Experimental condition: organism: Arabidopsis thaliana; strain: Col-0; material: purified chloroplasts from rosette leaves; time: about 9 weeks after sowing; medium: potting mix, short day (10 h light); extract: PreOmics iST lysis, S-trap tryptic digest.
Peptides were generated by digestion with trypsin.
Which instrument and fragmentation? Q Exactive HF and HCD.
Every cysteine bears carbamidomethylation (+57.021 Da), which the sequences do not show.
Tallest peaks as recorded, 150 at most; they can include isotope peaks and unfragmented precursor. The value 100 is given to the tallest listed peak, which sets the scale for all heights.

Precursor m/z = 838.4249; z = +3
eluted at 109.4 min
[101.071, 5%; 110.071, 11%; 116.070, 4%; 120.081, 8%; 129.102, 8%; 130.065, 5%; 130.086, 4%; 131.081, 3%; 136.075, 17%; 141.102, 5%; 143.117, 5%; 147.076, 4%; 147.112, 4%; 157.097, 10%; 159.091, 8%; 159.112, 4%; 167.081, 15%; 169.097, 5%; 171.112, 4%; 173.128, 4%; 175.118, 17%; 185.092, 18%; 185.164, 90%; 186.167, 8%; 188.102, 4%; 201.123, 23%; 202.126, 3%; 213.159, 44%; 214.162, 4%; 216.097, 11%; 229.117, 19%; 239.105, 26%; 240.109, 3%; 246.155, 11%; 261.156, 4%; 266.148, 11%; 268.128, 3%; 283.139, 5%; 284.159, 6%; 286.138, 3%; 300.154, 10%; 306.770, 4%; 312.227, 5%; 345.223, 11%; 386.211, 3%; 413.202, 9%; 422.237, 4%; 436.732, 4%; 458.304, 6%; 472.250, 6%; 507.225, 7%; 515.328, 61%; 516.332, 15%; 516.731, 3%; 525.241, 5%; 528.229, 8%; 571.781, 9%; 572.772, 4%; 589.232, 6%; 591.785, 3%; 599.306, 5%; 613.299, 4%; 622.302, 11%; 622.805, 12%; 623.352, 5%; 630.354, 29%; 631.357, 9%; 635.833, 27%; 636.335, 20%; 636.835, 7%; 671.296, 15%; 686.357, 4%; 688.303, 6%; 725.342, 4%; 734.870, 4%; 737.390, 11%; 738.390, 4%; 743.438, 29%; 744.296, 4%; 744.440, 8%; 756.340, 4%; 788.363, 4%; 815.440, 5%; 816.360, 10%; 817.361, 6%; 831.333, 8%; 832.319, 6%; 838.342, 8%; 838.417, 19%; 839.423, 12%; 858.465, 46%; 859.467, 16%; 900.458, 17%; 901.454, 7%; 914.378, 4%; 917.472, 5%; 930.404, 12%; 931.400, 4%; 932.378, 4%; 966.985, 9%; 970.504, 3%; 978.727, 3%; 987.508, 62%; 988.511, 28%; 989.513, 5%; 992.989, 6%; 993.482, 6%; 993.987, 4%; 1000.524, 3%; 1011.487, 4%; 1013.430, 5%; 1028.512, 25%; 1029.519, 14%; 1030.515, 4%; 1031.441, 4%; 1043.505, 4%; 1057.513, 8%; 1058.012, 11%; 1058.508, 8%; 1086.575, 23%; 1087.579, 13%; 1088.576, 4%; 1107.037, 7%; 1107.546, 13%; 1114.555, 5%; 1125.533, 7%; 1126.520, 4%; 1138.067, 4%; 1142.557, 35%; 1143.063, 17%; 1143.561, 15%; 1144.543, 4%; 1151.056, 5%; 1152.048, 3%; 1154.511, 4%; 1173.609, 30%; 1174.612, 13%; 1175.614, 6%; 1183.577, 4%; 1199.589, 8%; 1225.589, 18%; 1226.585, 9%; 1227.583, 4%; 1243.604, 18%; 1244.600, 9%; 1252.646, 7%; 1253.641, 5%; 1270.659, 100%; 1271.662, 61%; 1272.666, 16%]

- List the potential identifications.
  VIVSSHNYQNTPSVEDLDGLVAR
Confidence: 0.99

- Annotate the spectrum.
  1270.659 → y12
185.164 → a2
987.508 → y9
515.328 → y5
1271.662 → y12 isotope
858.465 → y8
213.159 → b2
1142.557 → b10
1173.609 → y11
630.354 → y6
743.438 → y7
988.511 → y9 isotope
635.833 → y12++
1028.512 → b9
201.123 → VE-CO internal
1086.575 → y10
636.335 → y12++ isotope
229.117 → VE internal
838.417 → p+++
1243.604 → b11
185.092 → PS internal
1225.589 → b11-H2O
136.075 → imm(Y)
900.458 → b8
175.118 → y1
859.467 → y8 isotope
1272.666 → y12 2nd isotope
516.332 → y5 isotope
167.081 → PS-H2O internal
1143.561 → b10 isotope
1029.519 → b9 isotope
1087.579 → y10 isotope
1174.612 → y11 isotope
622.805 → b11++ isotope
622.302 → b11++
216.097 → NT internal
345.223 → y3
737.390 → b7
266.148 → PSV-H2O internal
110.071 → imm(H)
246.155 → y2
157.097 → PS-CO internal
413.202 → PSVE internal
1226.585 → b11-H2O isotope
571.781 → b10++
1244.600 → b11 isotope
631.357 → y6 isotope
744.440 → y7 isotope
186.167 → a2 isotope
528.229 → PSVED internal
636.835 → y12++ 2nd isotope
1252.646 → y12-H2O
901.454 → b8 isotope
1125.533 → b10-NH3
284.159 → PSV internal
458.304 → y4
1175.614 → y11 2nd isotope
143.117 → GL-CO internal
1114.555 → a10
312.227 → b3
101.071 → imm(Q)
1151.056 → y21++
989.513 → y9 2nd isotope
1253.641 → y12-H2O isotope
623.352 → b6
1088.576 → y10 2nd isotope
1030.515 → b9 2nd isotope
613.299 → b11-H2O++
171.112 → GL internal
738.390 → b7 isotope
1011.487 → b9-NH3
1227.583 → b11-H2O 2nd isotope
214.162 → b2 isotope
686.357 → y13++
734.870 → y14-NH3++
188.102 → NT-CO internal
268.128 → TPS-H2O internal
202.126 → VE-CO internal isotope
286.138 → TPS internal

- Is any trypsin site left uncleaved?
  Missed sites: 0.

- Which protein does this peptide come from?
  Bifunctional 3-dehydroquinate dehydratase/shikimate dehydrogenase, chloroplastic (EMB3004, Q9SQT8, Arabidopsis thaliana), residues 209 to 231.

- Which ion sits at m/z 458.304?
  The peak at m/z 458.304 belongs to y4, i.e. the last 4 residues (LVAR), charge 1+.

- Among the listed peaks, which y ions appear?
  y1, y2, y3, y4, y5, y6, y7, y8, y9, y10, y11, y12, y13 and y21.